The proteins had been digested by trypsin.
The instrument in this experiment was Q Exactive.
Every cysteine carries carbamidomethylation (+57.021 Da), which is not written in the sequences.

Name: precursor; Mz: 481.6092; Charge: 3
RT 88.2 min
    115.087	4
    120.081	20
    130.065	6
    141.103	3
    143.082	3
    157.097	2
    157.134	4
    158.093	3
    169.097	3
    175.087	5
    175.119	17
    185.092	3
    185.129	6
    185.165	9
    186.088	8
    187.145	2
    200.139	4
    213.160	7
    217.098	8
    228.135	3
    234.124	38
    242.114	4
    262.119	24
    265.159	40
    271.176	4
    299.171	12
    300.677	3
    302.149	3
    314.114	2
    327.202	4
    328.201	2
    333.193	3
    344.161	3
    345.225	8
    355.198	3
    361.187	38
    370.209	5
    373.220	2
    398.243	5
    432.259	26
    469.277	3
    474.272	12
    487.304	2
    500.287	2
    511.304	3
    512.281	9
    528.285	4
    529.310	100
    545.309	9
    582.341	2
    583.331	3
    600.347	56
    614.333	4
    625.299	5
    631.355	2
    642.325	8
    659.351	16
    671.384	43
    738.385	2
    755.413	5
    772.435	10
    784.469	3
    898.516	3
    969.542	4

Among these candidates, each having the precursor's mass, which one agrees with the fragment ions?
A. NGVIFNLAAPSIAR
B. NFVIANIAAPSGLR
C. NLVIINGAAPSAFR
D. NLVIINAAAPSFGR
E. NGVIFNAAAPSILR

Answer: B, NFVIANIAAPSGLR.

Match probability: 99%
Explained peaks:
| m/z | ion |
|---|---|
| 115.087 | int AA-CO |
| 120.081 | immonium F |
| 141.103 | int AP-CO |
| 143.082 | int AA |
| 157.097 | int PS-CO |
| 157.134 | int IA-CO |
| 158.093 | y1-NH3 |
| 169.097 | int AP |
| 175.119 | y1 |
| 185.092 | int PS |
| 185.129 | int IA |
| 185.165 | int VI-CO |
| 186.088 | int AN |
| 200.139 | int NI-CO |
| 213.160 | int VI |
| 228.135 | int NI |
| 234.124 | a2 |
| 242.114 | int PSG |
| 262.119 | b2 |
| 265.159 | y5²⁺ |
| 271.176 | y2-NH3 |
| 299.171 | int IAN |
| 300.677 | y6²⁺ |
| 328.201 | y3-NH3 |
| 333.193 | a3 |
| 344.161 | b3-NH3 |
| 345.225 | y3 |
| 355.198 | int PSGL |
| 361.187 | b3 |
| 370.209 | int ANIA |
| 398.243 | int VIAN |
| 432.259 | y4 |
| 474.272 | b4 |
| 511.304 | y5-H2O |
| 512.281 | y5-NH3 |
| 528.285 | b5-NH3 |
| 529.310 | y5 |
| 545.309 | b5 |
| 582.341 | y6-H2O |
| 600.347 | y6 |
| 631.355 | a6 |
| 642.325 | b6-NH3 |
| 659.351 | b6 |
| 671.384 | y7 |
| 755.413 | b7-NH3 |
| 772.435 | b7 |
| 784.469 | y8 |
| 898.516 | y9 |
| 969.542 | y10 |